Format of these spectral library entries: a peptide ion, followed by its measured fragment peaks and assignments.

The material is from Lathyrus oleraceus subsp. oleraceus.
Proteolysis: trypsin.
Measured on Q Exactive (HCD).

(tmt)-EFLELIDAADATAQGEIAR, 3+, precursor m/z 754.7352
<pre>
	[115.522]=48
	[116.031]=43
	[120.081]=120 imm F
	[124.502]=39
	[132.966]=54
	[137.905]=51
	[144.768]=43
	[159.077]=74 DA-CO internal
	[165.693]=54
	[168.207]=50
	[175.119]=232 y1+
	[182.081]=94
	[187.071]=137 DA internal
	[197.129]=66
	[201.123]=68 ID-CO internal
	[210.131]=70
	[215.139]=70
	[218.005]=51
	[229.119]=127 ID internal
	[230.170]=216 intact tag
	[246.156]=80 y2+
	[258.109]=114 DAA internal
	[315.129]=78 QGE internal
	[359.213]=131 b1+
	[376.275]=125
	[399.151]=95
	[506.281]=412 b2+
	[535.652]=75
	[545.305]=117 y5+
	[593.287]=78
	[619.366]=252 b3+
	[661.966]=81
	[662.365]=76
	[671.273]=140
	[696.209]=86
	[744.400]=109 y7+
	[748.407]=1000 b4+
	[783.482]=89
	[845.448]=200 y8+
	[861.493]=387 b5+
	[974.579]=108 b6+
	[1172.704]=96
	[1190.995]=93
	[1209.428]=84
	[1268.664]=95
	[1269.435]=89
	[1702.031]=125
	[1824.967]=90
	[1830.784]=94
	[2197.382]=101
</pre>
Estimated probability: 99%